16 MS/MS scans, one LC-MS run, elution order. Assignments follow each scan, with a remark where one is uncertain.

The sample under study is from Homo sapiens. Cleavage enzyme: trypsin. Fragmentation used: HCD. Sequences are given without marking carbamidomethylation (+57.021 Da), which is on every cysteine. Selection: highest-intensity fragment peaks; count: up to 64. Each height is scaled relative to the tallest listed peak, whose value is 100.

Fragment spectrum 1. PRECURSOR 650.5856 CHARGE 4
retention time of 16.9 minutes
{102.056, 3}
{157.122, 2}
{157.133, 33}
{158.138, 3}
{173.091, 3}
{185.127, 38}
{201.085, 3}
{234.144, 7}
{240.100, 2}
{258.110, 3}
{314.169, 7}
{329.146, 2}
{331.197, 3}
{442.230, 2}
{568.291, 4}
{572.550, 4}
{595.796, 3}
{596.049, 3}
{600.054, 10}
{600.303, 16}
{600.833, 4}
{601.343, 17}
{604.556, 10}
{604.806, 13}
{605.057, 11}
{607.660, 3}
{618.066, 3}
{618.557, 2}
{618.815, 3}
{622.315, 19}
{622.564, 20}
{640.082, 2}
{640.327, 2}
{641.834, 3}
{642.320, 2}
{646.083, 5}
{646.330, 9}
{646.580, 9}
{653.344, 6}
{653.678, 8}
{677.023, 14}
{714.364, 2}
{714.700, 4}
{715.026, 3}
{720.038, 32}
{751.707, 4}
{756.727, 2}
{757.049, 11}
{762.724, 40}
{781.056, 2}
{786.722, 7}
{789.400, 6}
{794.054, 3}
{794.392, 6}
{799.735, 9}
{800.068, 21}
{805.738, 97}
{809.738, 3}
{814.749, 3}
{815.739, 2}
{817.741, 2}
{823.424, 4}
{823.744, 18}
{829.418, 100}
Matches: {"LAEQEAHYAVRQQRARTEVESK": "strong, 90%"}
Interpreted peaks:
157.133	a2
158.138	a2 M+1
173.091	y3-H2O²⁺
185.127	b2
201.085	internal AE
234.144	y2
314.169	b3
329.146	internal AEQ
442.230	b4
604.556	y20⁴⁺
604.806	y20⁴⁺ M+1
605.057	y20⁴⁺ M+2
607.660	y15³⁺
622.315	y21⁴⁺
622.564	y21⁴⁺ M+1
646.083	p-H2O⁴⁺
646.330	p-NH3⁴⁺
646.580	p-NH3⁴⁺ M+1
653.344	y16³⁺
653.678	y16³⁺ M+1
677.023	y17³⁺
720.038	y18³⁺
762.724	y19³⁺
789.400	b20³⁺
805.738	y20³⁺
829.418	y21³⁺

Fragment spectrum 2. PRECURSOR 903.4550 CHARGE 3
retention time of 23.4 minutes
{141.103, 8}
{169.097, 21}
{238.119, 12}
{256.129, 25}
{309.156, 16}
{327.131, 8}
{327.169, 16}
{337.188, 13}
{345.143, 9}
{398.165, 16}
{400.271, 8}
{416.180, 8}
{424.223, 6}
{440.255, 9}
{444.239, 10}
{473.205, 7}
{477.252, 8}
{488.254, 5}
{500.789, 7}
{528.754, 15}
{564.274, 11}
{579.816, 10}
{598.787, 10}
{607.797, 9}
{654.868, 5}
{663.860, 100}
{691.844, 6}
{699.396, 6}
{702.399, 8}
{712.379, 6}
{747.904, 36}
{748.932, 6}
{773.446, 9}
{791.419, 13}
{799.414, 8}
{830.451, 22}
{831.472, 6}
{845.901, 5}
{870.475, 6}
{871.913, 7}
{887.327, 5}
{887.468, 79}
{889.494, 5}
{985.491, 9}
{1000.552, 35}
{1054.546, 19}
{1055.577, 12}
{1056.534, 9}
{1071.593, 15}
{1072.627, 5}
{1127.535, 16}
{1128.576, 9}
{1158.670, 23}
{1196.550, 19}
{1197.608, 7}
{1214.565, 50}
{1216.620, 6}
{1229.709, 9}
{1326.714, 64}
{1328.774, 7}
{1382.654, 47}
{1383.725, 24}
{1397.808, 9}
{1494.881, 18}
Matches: {"[+42.0106]-ASGSAGKPTGEAASPAPASAIGGASSQPRK": "very strong, 99%"}
Interpreted peaks:
141.103	internal PA-CO
169.097	internal PA
238.119	internal PTG-H2O
256.129	internal PTG
327.131	b4-H2O
327.169	internal AASP
337.188	internal PAPA
345.143	b4
398.165	b5-H2O
400.271	y3
416.180	b5
424.223	internal PAPAS
440.255	internal PASAI
444.239	y9²⁺
473.205	b6
500.789	y10²⁺
528.754	b12²⁺
564.274	b13²⁺
579.816	y12²⁺
598.787	b14-H2O²⁺
607.797	b14²⁺
663.860	y14²⁺
691.844	b16²⁺
702.399	y6
747.904	y16²⁺
791.419	y17²⁺
830.451	y8
845.901	b20-H2O²⁺
887.468	y9
1000.552	y10
1054.546	y23²⁺
1071.593	y11
1127.535	b13
1196.550	b14-H2O
1214.565	b14
1326.714	y14
1382.654	b16

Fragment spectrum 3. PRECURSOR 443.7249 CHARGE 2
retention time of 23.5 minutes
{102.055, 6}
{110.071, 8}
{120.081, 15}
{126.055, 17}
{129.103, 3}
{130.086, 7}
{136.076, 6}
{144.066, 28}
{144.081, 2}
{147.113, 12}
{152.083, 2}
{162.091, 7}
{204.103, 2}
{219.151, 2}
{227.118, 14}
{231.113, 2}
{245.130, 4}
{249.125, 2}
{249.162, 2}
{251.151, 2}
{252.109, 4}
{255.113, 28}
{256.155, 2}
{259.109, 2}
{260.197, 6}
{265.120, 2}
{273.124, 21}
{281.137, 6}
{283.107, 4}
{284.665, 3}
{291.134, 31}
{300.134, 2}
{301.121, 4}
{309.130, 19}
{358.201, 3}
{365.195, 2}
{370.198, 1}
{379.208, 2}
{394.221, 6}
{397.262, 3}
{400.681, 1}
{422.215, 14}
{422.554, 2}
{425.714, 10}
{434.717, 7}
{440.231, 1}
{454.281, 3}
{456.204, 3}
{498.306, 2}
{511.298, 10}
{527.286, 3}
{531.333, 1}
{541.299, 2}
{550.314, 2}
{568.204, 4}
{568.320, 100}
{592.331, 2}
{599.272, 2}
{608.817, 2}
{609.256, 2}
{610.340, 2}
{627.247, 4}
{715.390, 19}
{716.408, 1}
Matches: {"[+42.0106]-EFGGGHIK": "very strong, 99%"}
Interpreted peaks:
102.055	imm E
110.071	imm H
120.081	imm F
129.103	y1-H2O
130.086	y1-NH3
144.066	a1
147.113	y1
251.151	internal HI
252.109	internal GGH
256.155	y5²⁺
260.197	y2
284.665	y6²⁺
291.134	a2
301.121	b2-H2O
309.130	internal GGGH
358.201	y7²⁺
365.195	internal GGHI
397.262	y3
434.717	p-H2O²⁺
454.281	y4
511.298	y5
568.320	y6
627.247	b6
715.390	y7

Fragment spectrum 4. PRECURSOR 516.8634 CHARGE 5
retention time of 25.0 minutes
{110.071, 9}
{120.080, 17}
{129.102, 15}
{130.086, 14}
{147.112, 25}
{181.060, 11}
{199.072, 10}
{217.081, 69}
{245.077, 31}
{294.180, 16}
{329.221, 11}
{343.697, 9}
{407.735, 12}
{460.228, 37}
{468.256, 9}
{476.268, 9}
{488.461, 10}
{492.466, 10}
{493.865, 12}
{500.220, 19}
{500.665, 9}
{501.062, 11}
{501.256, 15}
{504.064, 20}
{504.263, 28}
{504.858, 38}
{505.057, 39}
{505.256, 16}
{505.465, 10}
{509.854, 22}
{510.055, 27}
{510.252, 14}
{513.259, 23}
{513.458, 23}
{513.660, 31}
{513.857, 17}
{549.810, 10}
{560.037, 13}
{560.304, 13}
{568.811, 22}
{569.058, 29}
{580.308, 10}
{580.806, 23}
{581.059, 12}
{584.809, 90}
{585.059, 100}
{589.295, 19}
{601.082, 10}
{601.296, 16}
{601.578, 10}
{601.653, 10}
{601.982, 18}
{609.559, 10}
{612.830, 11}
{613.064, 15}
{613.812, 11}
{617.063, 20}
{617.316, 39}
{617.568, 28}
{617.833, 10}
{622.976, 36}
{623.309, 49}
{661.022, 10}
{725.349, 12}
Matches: {"DEVRTLTYRNSM[+15.9949]FHNRHLFK": "very strong, 99%"}
Interpreted peaks:
110.071	imm H
120.080	imm F
129.102	y1-H2O
130.086	y1-NH3
147.112	y1
217.081	a2
245.077	b2
294.180	y2
407.735	y6²⁺
476.268	y7²⁺
504.064	p-CH4SO⁵⁺
504.263	p-CH4SO⁵⁺ M+1
513.259	p-H2O⁵⁺
513.458	p-NH3⁵⁺
513.660	p-NH3⁵⁺ M+1
513.857	p-NH3⁵⁺ M+2
549.810	y8²⁺
589.295	y13³⁺
601.296	b5
622.976	y14³⁺
623.309	y9²⁺
725.349	b17³⁺

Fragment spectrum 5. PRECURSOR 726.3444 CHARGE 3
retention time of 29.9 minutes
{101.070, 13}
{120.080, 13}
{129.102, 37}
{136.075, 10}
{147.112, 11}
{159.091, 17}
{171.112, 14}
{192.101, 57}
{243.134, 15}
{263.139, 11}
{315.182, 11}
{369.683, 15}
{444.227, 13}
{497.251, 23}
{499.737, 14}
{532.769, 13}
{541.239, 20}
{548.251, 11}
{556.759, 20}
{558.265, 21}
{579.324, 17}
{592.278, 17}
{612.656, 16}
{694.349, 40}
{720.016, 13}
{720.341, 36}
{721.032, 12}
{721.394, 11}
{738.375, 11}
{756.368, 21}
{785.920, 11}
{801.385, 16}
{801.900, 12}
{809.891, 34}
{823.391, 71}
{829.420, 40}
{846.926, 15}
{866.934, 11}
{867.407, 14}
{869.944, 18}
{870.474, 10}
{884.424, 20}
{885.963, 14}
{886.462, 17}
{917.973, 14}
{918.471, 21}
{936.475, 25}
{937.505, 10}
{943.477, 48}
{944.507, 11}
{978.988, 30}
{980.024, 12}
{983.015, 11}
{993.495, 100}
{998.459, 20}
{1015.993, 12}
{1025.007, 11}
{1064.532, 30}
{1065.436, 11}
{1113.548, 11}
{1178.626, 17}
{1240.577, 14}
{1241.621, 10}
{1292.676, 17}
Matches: {"KWENPTQNNAGLEDFERK with an M+1 precursor": "strong, 85%", "none of these": "very weak, 15%"}
Interpreted peaks:
101.070	imm Q
120.080	imm F
129.102	y1-H2O
147.112	y1
159.091	imm W
171.112	internal GL
243.134	internal LE
315.182	b2
369.683	b6-H2O²⁺
444.227	b3
497.251	y8²⁺
499.737	b8²⁺
532.769	y9²⁺
541.239	b4-NH3
556.759	b9²⁺
558.265	b4
579.324	y4
592.278	b10²⁺
694.349	y5
720.016	p-H2O³⁺
720.341	p-NH3³⁺
756.368	b6
801.385	y14-NH3²⁺
809.891	y14²⁺
823.391	y6
884.424	b7
918.471	y7-H2O
936.475	y7
993.495	y8
998.459	b8
1064.532	y9
1240.577	b11

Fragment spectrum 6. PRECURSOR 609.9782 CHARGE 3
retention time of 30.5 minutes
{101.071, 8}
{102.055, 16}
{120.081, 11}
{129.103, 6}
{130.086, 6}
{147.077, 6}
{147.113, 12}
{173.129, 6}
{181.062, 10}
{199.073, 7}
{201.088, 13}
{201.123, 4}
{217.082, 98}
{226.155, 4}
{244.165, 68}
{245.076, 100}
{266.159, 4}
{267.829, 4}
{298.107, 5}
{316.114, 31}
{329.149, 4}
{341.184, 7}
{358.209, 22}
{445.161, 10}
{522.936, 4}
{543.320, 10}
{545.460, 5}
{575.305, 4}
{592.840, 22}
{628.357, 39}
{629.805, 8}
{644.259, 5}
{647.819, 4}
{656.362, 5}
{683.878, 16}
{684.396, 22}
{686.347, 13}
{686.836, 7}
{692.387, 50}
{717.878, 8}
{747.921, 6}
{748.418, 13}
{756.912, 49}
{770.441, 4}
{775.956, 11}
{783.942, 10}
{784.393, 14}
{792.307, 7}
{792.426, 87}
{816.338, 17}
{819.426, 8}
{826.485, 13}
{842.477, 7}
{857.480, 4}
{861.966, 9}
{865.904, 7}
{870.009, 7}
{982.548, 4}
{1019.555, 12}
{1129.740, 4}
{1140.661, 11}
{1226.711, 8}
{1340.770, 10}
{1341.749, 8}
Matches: {"DEAEQAVSRSANLVNPK": "very strong, 99%"}
Interpreted peaks:
101.071	imm Q
102.055	imm E
129.103	y1-H2O
130.086	y1-NH3
147.113	y1
201.088	internal EA
217.082	a2
226.155	y2-H2O
244.165	y2
245.076	b2
298.107	b3-H2O
316.114	b3
341.184	y3-NH3
358.209	y3
445.161	b4
592.840	y11²⁺
628.357	y12²⁺
644.259	b6
683.878	y13-NH3²⁺
684.396	y6
692.387	y13²⁺
756.912	y14²⁺
792.426	y15²⁺
842.477	y8

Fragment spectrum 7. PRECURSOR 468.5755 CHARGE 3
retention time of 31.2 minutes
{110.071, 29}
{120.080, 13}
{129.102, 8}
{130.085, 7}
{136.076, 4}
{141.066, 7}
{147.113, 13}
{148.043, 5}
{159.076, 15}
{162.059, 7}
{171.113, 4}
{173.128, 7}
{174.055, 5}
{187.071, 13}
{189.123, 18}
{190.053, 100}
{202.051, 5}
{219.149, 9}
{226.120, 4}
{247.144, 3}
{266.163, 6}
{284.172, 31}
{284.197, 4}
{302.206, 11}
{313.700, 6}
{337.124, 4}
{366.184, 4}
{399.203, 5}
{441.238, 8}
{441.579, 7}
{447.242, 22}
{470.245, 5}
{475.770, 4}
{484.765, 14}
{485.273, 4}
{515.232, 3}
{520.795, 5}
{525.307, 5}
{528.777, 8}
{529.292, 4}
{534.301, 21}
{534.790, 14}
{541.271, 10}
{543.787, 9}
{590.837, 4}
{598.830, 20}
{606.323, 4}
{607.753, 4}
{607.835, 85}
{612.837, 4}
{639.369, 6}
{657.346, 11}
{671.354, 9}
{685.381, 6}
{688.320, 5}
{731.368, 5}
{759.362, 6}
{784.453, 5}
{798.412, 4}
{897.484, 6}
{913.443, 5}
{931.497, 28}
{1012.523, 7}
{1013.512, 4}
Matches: {"[+42.0106]-M[+15.9949]FVARSIAADHK": "very strong, 99%"}
Interpreted peaks:
110.071	imm H
120.080	imm F
129.102	y1-H2O
130.085	y1-NH3
147.113	y1
159.076	internal AD-CO
162.059	a1
171.113	internal VA
187.071	internal AD
190.053	b1
219.149	internal FV-CO
247.144	internal FV
266.163	y2-H2O
284.172	y2
337.124	b2
399.203	y3
447.242	p-CH4SO³⁺
484.765	y9²⁺
534.301	y10²⁺
541.271	y5
598.830	y11-H2O²⁺
607.835	y11²⁺
897.484	y8

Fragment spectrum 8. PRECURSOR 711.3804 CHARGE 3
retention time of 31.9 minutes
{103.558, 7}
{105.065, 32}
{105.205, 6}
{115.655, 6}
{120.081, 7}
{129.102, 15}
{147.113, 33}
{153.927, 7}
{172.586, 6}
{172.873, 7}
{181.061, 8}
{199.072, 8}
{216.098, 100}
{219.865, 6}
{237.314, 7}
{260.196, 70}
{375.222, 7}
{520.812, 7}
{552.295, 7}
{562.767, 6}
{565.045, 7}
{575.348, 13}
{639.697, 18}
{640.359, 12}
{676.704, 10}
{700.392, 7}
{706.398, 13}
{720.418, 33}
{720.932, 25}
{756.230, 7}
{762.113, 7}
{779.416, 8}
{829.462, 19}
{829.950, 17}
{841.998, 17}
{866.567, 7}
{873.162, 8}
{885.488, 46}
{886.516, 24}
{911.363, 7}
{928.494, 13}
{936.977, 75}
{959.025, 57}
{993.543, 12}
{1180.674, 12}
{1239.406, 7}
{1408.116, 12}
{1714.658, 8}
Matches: {"SQFSDKPVQDRGLVVTDLK": "strong, 90%"}
Interpreted peaks:
120.081	imm F
129.102	y1-H2O
147.113	y1
199.072	b2-NH3
216.098	b2
260.196	y2
375.222	y3
575.348	y5
720.418	y13²⁺
779.416	b14²⁺
885.488	y16²⁺
936.977	b17²⁺
959.025	y17²⁺

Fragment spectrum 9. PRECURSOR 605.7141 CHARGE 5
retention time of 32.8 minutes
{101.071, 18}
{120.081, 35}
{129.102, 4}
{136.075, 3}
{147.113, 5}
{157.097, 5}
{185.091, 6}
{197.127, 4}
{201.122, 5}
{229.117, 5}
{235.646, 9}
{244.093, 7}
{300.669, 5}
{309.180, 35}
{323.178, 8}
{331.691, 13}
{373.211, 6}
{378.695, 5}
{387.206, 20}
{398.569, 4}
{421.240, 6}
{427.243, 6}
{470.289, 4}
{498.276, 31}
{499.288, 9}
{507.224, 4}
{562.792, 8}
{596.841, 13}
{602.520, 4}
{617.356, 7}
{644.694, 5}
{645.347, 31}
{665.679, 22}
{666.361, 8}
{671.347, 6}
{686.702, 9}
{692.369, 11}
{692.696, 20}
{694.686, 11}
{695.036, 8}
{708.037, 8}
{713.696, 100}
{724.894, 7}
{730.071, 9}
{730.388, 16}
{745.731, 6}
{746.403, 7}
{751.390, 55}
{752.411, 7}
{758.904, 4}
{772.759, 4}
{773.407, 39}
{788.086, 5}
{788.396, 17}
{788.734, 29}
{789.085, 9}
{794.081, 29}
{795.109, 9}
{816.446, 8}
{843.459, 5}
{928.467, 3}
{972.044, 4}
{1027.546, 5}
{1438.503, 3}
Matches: {"AARQAFQIGSPWRTM[+15.9949]DASERGRLLYK": "strong, 90%"}
Interpreted peaks:
101.071	imm Q
120.081	imm F
129.102	y1-H2O
136.075	imm Y
147.113	y1
157.097	internal SP-CO
185.091	internal SP
323.178	b6²⁺
378.695	b7-NH3²⁺
387.206	b7²⁺
427.243	b4
498.276	b5
596.841	y10²⁺
645.347	b6
665.679	y16³⁺
694.686	y17³⁺
713.696	y18³⁺
751.390	y19³⁺
773.407	b7
794.081	y20³⁺

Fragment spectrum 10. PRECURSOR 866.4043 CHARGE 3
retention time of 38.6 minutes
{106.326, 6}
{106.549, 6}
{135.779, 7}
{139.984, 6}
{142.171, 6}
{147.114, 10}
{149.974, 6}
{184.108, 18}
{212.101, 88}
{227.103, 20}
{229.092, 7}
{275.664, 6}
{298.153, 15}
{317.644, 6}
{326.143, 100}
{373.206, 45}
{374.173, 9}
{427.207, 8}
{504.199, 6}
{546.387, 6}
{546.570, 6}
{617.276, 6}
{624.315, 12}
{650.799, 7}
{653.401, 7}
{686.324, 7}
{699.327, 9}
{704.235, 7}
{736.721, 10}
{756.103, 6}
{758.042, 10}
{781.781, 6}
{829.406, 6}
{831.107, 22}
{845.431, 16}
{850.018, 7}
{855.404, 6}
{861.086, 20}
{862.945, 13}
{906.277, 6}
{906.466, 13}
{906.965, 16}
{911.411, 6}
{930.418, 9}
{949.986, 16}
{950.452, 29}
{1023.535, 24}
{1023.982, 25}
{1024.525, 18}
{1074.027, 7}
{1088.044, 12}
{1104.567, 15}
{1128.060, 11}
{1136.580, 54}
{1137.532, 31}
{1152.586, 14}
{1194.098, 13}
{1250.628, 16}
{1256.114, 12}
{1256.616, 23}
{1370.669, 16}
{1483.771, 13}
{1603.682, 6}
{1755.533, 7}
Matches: {"PNNPEFSSGLAIAM[+15.9949]YHLDNHPEK": "weak, 60%", "none of these": "weak, 40%"}
Interpreted peaks:
147.114	y1
184.108	a2
212.101	b2
298.153	a3
326.143	b3
373.206	y3
624.315	y5

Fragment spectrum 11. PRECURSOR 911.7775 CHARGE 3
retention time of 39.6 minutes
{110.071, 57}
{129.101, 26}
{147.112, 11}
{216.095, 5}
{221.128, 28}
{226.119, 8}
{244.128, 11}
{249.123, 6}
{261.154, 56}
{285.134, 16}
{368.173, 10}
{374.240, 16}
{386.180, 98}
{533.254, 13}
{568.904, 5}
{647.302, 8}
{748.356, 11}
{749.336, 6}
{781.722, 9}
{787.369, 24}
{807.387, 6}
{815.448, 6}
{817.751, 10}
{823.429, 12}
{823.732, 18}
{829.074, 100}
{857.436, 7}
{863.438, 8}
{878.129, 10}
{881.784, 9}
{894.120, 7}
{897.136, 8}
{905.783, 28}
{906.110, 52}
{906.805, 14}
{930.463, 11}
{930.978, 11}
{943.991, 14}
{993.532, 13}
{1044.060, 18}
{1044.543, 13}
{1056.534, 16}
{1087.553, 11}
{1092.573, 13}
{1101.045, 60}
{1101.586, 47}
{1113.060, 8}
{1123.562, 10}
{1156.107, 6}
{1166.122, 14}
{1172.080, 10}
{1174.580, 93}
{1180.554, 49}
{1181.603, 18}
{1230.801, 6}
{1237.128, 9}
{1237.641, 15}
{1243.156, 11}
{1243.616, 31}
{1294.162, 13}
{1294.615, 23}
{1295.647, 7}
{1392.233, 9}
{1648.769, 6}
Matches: {"TFHFNTVEEVHSRFQSLNADINK": "strong, 90%"}
Interpreted peaks:
110.071	imm H
129.101	y1-H2O
147.112	y1
216.095	internal NT
221.128	a2
244.128	y2-NH3
249.123	b2
261.154	y2
285.134	internal FH
368.173	b3-H2O
374.240	y3
386.180	b3
533.254	b4
647.302	b5
748.356	b6
829.074	y21³⁺
857.436	y8-NH3
905.783	p-H2O³⁺
906.110	p-NH3³⁺
930.463	b15²⁺
1101.045	y19²⁺
1174.580	y20²⁺
1180.554	b20²⁺

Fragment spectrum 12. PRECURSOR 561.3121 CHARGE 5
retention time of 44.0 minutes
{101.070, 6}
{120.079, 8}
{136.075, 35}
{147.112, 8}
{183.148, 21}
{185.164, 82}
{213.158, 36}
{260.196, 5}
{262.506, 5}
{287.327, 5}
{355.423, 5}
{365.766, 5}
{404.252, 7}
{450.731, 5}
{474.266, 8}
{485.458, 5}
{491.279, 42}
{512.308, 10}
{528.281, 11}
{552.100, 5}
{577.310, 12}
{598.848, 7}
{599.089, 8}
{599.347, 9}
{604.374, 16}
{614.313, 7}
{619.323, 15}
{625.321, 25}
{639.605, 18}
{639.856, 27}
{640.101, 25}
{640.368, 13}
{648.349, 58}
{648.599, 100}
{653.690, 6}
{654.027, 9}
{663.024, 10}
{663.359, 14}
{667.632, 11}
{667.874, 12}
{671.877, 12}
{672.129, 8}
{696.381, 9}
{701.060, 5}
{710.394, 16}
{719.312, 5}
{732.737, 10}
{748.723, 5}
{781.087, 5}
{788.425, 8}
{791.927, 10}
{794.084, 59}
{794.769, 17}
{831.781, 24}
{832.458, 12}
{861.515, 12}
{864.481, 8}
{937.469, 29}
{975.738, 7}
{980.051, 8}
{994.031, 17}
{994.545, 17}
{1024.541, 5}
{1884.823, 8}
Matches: {"IVPIGQPSQRRYVHYFSGLLSGSIK": "strong, 90%"}
Interpreted peaks:
101.070	imm Q
120.079	imm F
136.075	imm Y
147.112	y1
185.164	a2
213.158	b2
260.196	y2
404.252	y4
491.279	y5
577.310	y11-H2O²⁺
604.374	y6
794.084	y21³⁺
831.781	y22³⁺
861.515	y9

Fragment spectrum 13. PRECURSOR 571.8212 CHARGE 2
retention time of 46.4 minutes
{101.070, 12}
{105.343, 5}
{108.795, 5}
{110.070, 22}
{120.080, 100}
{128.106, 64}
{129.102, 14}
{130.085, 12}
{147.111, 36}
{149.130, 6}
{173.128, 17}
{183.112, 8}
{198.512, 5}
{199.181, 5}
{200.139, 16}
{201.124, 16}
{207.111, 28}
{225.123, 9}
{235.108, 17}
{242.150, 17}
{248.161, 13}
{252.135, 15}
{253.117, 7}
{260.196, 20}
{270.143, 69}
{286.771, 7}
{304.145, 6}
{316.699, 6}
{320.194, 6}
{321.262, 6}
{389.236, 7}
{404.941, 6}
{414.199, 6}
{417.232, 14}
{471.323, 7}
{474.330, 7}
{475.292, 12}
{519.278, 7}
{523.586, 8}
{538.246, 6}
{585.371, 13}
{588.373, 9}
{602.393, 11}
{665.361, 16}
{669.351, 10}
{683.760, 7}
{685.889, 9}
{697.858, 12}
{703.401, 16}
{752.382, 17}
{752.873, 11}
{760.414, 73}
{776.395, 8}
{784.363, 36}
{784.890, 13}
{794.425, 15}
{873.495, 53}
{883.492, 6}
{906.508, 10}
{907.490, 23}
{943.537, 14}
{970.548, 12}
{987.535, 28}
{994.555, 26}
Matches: {"[+42.0106]-LNIGDLQVTK": "very strong, 99%"}
Interpreted peaks:
101.070	imm Q
128.106	a1
129.102	y1-H2O
130.085	y1-NH3
147.111	y1
242.150	a2
248.161	y2
252.135	b2-H2O
253.117	b2-NH3
270.143	b2
475.292	y4
538.246	b5-NH3
588.373	y5
703.401	y6
760.414	y7
873.495	y8
987.535	y9

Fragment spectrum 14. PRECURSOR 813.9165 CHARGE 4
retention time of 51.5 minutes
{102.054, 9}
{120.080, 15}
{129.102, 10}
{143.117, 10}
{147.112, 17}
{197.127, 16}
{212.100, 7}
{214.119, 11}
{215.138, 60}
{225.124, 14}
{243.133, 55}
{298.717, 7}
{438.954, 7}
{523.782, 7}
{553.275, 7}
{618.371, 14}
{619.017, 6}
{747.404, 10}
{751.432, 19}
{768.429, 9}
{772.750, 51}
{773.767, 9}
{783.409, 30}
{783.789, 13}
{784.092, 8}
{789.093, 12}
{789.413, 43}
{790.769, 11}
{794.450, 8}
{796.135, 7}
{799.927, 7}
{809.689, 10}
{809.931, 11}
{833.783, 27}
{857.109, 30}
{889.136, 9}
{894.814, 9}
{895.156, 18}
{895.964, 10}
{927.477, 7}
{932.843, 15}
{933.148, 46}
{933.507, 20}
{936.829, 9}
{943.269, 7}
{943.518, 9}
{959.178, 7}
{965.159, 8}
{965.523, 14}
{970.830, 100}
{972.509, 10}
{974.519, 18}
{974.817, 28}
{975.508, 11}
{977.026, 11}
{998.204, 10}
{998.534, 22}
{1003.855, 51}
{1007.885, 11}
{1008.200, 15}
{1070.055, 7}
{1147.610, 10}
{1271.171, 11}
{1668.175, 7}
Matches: {"ELVNN[+0.9840]LAEIYGRIEREHQISPGDFPNLK": "very weak, 30%", "ELVN[+0.9840]NLAEIYGRIEREHQISPGDFPNLK": "very weak, 30%", "ELVNNLAEIYGRIEREHQ[+0.9840]ISPGDFPNLK": "very weak, 20%", "ELVNNLAEIYGRIEREHQISPGDFPNLK with an M+1 precursor": "very weak, 10%"}
Interpreted peaks under the best match:
102.054	a1
120.080	imm F
129.102	y1-H2O
147.112	y1
215.138	a2
225.124	b2-H2O
243.133	b2
618.371	y5
789.413	b20³⁺
857.109	y22³⁺
894.814	y23³⁺
933.148	y24³⁺

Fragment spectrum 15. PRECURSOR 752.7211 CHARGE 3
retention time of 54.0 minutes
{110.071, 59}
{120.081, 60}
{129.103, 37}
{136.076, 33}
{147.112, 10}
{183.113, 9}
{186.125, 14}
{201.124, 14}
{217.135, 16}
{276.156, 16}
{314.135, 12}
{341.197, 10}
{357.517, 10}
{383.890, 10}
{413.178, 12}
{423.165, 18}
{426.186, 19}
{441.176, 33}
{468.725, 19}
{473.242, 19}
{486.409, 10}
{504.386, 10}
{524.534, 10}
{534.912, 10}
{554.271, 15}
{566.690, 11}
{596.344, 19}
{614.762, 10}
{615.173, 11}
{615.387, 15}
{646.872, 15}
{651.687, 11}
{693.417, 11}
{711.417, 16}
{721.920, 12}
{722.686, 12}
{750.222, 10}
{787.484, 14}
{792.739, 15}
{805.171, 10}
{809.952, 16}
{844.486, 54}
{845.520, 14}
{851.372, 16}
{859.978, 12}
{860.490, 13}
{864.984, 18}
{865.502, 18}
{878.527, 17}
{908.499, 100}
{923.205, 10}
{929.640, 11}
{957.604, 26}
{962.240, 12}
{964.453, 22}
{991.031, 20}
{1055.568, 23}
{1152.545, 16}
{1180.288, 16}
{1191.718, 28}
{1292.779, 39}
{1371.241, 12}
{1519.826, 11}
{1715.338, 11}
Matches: {"DTSHPTDPLTSFLGLRLEEK": "strong, 90%"}
Interpreted peaks:
110.071	imm H
120.081	imm F
129.103	y1-H2O
147.112	y1
276.156	y2
314.135	internal PTD
413.178	a4
423.165	b4-H2O
426.186	b8²⁺
441.176	b4
596.344	y10²⁺
646.872	y11²⁺
651.687	y17³⁺
787.484	y6
844.486	y7
851.372	b8
859.978	y15²⁺
908.499	y16²⁺
964.453	b9
991.031	b18²⁺
1152.545	b11

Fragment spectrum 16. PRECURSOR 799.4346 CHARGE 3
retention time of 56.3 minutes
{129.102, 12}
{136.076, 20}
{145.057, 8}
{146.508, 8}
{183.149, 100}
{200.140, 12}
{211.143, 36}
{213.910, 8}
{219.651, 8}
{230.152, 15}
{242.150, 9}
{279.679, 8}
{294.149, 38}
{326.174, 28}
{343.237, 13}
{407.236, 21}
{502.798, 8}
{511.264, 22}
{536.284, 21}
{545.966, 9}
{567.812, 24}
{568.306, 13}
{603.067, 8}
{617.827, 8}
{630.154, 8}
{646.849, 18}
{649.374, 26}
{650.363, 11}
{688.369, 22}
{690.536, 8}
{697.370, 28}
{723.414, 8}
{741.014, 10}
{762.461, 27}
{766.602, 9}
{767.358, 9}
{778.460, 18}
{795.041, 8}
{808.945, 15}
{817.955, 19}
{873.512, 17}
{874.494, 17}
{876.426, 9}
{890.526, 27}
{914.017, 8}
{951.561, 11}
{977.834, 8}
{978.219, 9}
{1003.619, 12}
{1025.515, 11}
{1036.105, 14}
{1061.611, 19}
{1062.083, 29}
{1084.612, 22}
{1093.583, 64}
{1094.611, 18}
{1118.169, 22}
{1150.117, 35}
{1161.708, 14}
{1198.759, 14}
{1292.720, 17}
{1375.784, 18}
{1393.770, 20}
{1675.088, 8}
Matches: {"PLDYYRVNLTGTIQLLEIM[+15.9949]K": "strong, 90%"}
Interpreted peaks:
129.102	y1-H2O
136.076	imm Y
183.149	a2
211.143	b2
230.152	y2-CH4SO
294.149	y2
326.174	b3
343.237	y3-CH4SO
407.236	y3
511.264	b8²⁺
536.284	y4
567.812	b9²⁺
646.849	b11²⁺
649.374	y5
688.369	b12-H2O²⁺
697.370	b12²⁺
762.461	y6
808.945	b14-H2O²⁺
874.494	b15²⁺
890.526	y7
1093.583	y18²⁺
1150.117	y19²⁺
1375.784	y12